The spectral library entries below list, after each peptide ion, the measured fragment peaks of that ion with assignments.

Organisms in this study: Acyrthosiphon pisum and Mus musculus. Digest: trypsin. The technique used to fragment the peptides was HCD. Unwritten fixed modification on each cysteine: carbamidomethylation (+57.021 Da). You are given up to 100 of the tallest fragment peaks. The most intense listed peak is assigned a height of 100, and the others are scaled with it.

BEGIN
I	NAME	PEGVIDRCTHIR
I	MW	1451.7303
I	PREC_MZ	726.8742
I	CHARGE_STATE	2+
m/z, интенсивность, отнесение
110.071, 28, imm. H
112.087, 7, imm. R-NH3
113.071, 6, 
115.086, 5, 
116.070, 6, 
126.128, 3, 
127.125, 4, 
127.131, 4, 
128.128, 4, 
128.134, 5, 
129.102, 7, 
129.131, 6, 
130.097, 4, 
134.148, 4, 
157.108, 5, y(1)-H2O
158.092, 8, y(1)-NH3
160.043, 4, 
175.119, 95, y(1)
178.053, 20, 
199.108, 39, a(2)
210.025, 16, 
227.103, 31, b(2)
271.176, 7, y(2)-NH3
284.124, 44, b(3)
286.140, 3, internal-EGV
288.203, 11, y(2)
355.198, 31, a(4)
383.192, 27, b(4)
408.236, 6, y(3)-NH3
413.211, 6, y(6)-NH3²⁺
421.724, 74, y(6)²⁺
425.262, 11, y(3)
468.281, 4, a(5)
470.227, 4, y(7)-H2O²⁺
496.276, 4, b(5)
526.310, 10, y(4)
527.266, 4, y(8)-NH3²⁺
547.264, 4, 
560.271, 4, 
561.261, 5, 
569.277, 34, 
574.269, 7, b(10)-H2O²⁺
583.274, 30, b(10)²⁺
605.312, 14, y(10)-NH3²⁺
611.303, 11, b(6)
613.825, 100, y(10)²⁺
625.819, 5, 
639.817, 8, b(11)²⁺
648.329, 5, 
668.330, 5, y(5)-H2O
669.833, 6, y(11)-NH3²⁺
678.346, 9, y(11)²⁺
681.368, 9, 
683.339, 5, 
686.340, 25, y(5)
687.852, 6, 
695.872, 6, 
696.856, 17, 
700.349, 5, 
704.859, 22, 
708.862, 10, 
709.355, 14, 
717.867, 44, prec-H2O²⁺
718.360, 83, prec-NH3²⁺
767.404, 8, b(7)
800.420, 6, 
825.414, 25, y(6)-NH3
842.441, 12, y(6)
897.435, 5, 
899.441, 4, 
911.451, 5, 
915.448, 6, 
923.413, 5, 
939.447, 7, 
940.442, 43, y(7)-NH3
948.457, 4, 
984.452, 4, 
1000.488, 10, a(9)
1010.469, 5, b(9)-H2O
1010.523, 5, 
1024.537, 5, 
1028.474, 12, b(9)
1036.501, 4, 
1052.535, 4, y(8)-H2O
1053.526, 50, y(8)-NH3
1070.549, 4, y(8)
1121.517, 5, 
1137.547, 13, a(10)
1148.516, 4, b(10)-NH3
1152.595, 7, y(9)-NH3
1165.541, 32, b(10)
1166.609, 7, 
1184.625, 4, 
1192.591, 4, 
1209.616, 44, y(10)-NH3
1250.631, 38, a(11)
1278.626, 22, b(11)
1295.652, 17, 
1320.648, 5, 
1338.658, 26, y(11)-NH3
END
How sure: 0.99

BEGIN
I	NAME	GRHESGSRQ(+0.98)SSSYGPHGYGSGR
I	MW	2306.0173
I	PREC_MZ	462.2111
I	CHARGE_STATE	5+
m/z, интенсивность, отнесение
110.071, 63, imm. H
112.087, 5, imm. R-NH3
115.087, 5, 
119.049, 4, 
126.128, 4, 
127.087, 4, internal-GP-CO
127.125, 7, 
128.134, 8, 
129.132, 8, 
131.138, 4, 
134.148, 3, 
136.076, 95, imm. Y
144.048, 6, 
144.582, 3, 
149.045, 7, 
155.081, 4, internal-GP
158.092, 8, y(1)-NH3
160.043, 9, 
162.101, 21, 
166.061, 4, 
167.055, 7, 
175.119, 12, y(1)
176.098, 14, b(3)²⁺
178.053, 28, 
193.097, 4, internal-YG-CO
195.088, 4, internal-HG
197.103, 14, b(2)-NH3
199.071, 3, 
207.124, 6, internal-PH-CO
210.025, 12, 
214.130, 20, b(2)
215.114, 4, y(2)-NH3
219.147, 6, 
221.092, 3, internal-YG
223.108, 4, 
225.043, 3, 
226.622, 7, 
232.140, 4, y(2)
235.119, 6, internal-PH
240.619, 10, b(4)²⁺
274.130, 4, 
284.135, 5, b(5)²⁺
319.173, 4, y(3)
323.194, 6, a(3)
341.018, 26, 
351.189, 30, b(3)
359.029, 100, 
367.172, 17, y(7)²⁺
372.165, 8, 
376.194, 23, y(4)
384.843, 4, 
413.854, 10, 
415.699, 8, y(8)²⁺
417.444, 5, 
419.859, 4, b(12)³⁺
429.089, 66, 
444.209, 14, y(9)²⁺
445.120, 10, 
453.246, 5, 
455.206, 4, internal-YGPH
458.608, 4, prec-H2O⁵⁺
458.809, 5, prec-NH3⁵⁺
464.880, 3, 
480.230, 3, b(4)
525.741, 10, y(10)²⁺
528.253, 4, 
539.257, 23, y(5)
542.251, 4, b(10)²⁺
559.248, 3, 
565.815, 3, 
569.257, 7, y(11)²⁺
571.769, 7, 
575.259, 4, 
576.760, 11, b(11)-H2O²⁺
580.927, 9, y(17)³⁺
585.767, 12, b(11)²⁺
596.279, 92, y(6)
604.269, 5, 
606.774, 4, 
609.938, 23, y(18)³⁺
614.277, 7, 
615.284, 19, 
616.768, 3, 
620.277, 35, b(12)-H2O²⁺
629.282, 62, b(12)²⁺
652.953, 3, y(19)³⁺
653.287, 7, y(19)³⁺ isotope
696.816, 5, 
710.814, 3, b(13)²⁺
711.316, 3, b(7)
725.327, 7, 
730.319, 5, b(14)-H2O²⁺
733.337, 25, y(7)
739.323, 18, b(14)²⁺
769.386, 5, 
778.332, 3, 
830.391, 4, y(8)
887.412, 7, y(9)
911.386, 6, 
998.417, 9, 
END
How sure: 0.95